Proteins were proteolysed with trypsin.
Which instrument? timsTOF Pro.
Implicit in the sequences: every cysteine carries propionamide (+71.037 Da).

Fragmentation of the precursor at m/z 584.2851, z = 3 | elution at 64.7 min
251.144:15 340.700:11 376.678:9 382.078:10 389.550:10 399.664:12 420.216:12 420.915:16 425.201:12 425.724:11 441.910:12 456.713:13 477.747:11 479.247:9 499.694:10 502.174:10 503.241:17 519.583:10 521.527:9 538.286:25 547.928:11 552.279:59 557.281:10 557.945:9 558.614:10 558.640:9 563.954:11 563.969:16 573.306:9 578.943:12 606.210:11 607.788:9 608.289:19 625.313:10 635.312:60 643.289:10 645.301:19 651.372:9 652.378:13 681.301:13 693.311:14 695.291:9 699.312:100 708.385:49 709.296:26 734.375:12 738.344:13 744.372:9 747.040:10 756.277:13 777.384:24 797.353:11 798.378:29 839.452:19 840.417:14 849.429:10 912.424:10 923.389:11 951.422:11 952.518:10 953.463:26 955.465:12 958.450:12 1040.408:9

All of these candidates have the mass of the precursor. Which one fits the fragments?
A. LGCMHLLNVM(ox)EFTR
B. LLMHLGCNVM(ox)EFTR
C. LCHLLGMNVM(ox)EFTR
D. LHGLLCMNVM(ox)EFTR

Answer: C (LCHLLGMNVM(ox)EFTR). Looking at matched b and y ions, we get 8 for A, 8 for B, 12 for C and 9 for D.

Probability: 0.99
Matched peaks: 699.312 = y5 | 635.312 = y5-CH4SO | 552.279 = y4 | 708.385 = b6 | 798.378 = y6 | 953.463 = b8 | 538.286 = b4 | 738.344 = b12^2 | 681.301 = y5-H2O | 456.713 = y7^2 | 425.201 = b3 | 420.216 = b7^2 | 912.424 = y7 | 651.372 = b5